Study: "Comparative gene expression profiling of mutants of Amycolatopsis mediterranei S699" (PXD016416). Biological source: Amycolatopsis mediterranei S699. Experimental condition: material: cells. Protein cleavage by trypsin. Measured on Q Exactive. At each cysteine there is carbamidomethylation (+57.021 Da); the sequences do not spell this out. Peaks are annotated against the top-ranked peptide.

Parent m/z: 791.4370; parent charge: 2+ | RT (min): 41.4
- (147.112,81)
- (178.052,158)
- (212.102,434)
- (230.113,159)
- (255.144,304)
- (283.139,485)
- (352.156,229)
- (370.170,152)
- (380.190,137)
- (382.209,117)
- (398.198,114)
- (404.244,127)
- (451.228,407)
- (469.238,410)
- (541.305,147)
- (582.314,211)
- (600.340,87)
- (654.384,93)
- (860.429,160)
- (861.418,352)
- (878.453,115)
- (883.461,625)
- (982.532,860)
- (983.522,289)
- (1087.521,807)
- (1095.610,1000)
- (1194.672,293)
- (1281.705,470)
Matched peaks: 147.112 -> y(1) | 212.102 -> b(3)-H2O | 230.113 -> b(3) | 283.139 -> b(4)-H2O | 370.170 -> b(5)-H2O | 404.244 -> y(4) | 469.238 -> b(6)-H2O | 541.305 -> y(5) | 582.314 -> b(7)-H2O | 600.340 -> b(7) | 654.384 -> y(6) | 883.461 -> y(8) | 982.532 -> y(9) | 1095.610 -> y(10) | 1194.672 -> y(11) | 1281.705 -> y(12)
What it could be: {"AGTASVLVNDLHSVAK": "99%"}
Calculated monoisotopic mass: 1580.8522 Da
Precursor mass error: +4.6 ppm
Matched intensity: 64%
Bonds covered: 10 of 15
From protein: Terpene synthase (RAM_16480, A0A9R0U8G6)
Protein's organism: Amycolatopsis mediterranei
Precursor neutral mass: 1580.859 Da